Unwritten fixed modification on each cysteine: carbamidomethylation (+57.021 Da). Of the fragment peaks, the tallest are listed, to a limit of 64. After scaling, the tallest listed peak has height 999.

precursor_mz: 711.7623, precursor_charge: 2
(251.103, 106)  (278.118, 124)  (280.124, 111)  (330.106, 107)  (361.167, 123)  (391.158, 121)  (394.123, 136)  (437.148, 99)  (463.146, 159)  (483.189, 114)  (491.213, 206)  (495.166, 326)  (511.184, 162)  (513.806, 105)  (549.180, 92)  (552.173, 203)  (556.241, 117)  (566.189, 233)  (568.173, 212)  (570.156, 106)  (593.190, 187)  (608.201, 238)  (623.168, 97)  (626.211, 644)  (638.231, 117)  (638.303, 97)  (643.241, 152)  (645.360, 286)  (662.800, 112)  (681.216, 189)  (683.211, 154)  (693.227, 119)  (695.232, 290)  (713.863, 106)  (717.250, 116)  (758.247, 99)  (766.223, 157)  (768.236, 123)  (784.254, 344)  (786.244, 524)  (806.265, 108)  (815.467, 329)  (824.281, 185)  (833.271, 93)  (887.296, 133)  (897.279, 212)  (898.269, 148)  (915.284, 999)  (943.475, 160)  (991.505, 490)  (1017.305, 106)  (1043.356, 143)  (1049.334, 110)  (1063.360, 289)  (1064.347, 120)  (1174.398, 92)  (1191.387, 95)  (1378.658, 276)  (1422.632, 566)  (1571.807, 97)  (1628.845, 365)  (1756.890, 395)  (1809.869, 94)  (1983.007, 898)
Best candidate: MTDYDCEFENV
Reliability: confident, 99%
Mods: only the fixed ones | Molecular formula: C59H83N13O24S2 | Monoisotopic mass: 1421.5115 Da | Intensity explained: 33% | Species: Mus musculus | Observed mass: 1421.510 Da | Order not shown by the fragments: M1-Y4, N10-V11
Ion assignments:
(251.103, 106)[none]  (278.118, 124)[none]  (280.124, 111)[none]  (330.106, 107)[b_3-18]  (361.167, 123)[y_3]  (391.158, 121)[int(FEN)]  (394.123, 136)[int(DYD)]  (437.148, 99)[int(CEF)]  (463.146, 159)[none]  (483.189, 114)[a_4]  (491.213, 206)[y_4-17]  (495.166, 326)[none]  (511.184, 162)[b_4]  (513.806, 105)[none]  (549.180, 92)[none]  (552.173, 203)[int(DCEF)]  (556.241, 117)[none]  (566.189, 233)[int(CEFE)]  (568.173, 212)[none]  (570.156, 106)[none]  (593.190, 187)[none]  (608.201, 238)[b_5-18]  (623.168, 97)[none]  (626.211, 644)[b_5]  (638.231, 117)[none]  (638.303, 97)[none]  (643.241, 152)[none]  (645.360, 286)[none]  (662.800, 112)[none]  (681.216, 189)[none]  (683.211, 154)[none]  (693.227, 119)[none]  (695.232, 290)[none]  (713.863, 106)[none]  (717.250, 116)[none]  (758.247, 99)[a_6]  (766.223, 157)[none]  (768.236, 123)[b_6-18]  (784.254, 344)[none]  (786.244, 524)[b_6]  (806.265, 108)[none]  (815.467, 329)[none]  (824.281, 185)[none]  (833.271, 93)[none]  (887.296, 133)[none]  (897.279, 212)[b_7-18]  (898.269, 148)[none]  (915.284, 999)[b_7]  (943.475, 160)[none]  (991.505, 490)[none]  (1017.305, 106)[none]  (1043.356, 143)[none]  (1049.334, 110)[none]  (1063.360, 289)[none]  (1064.347, 120)[none]  (1174.398, 92)[none]  (1191.387, 95)[b_9]  (1378.658, 276)[none]  (1422.632, 566)[none]  (1571.807, 97)[none]  (1628.845, 365)[none]  (1756.890, 395)[none]  (1809.869, 94)[none]  (1983.007, 898)[none]

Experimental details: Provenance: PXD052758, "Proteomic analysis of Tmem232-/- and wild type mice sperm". The sample analysed here came from Mus musculus. Enzyme: trypsin. Instrument | timsTOF Pro. The peak lists were processed by MaxQuant, which moves fragments of known charge to their 1+ m/z.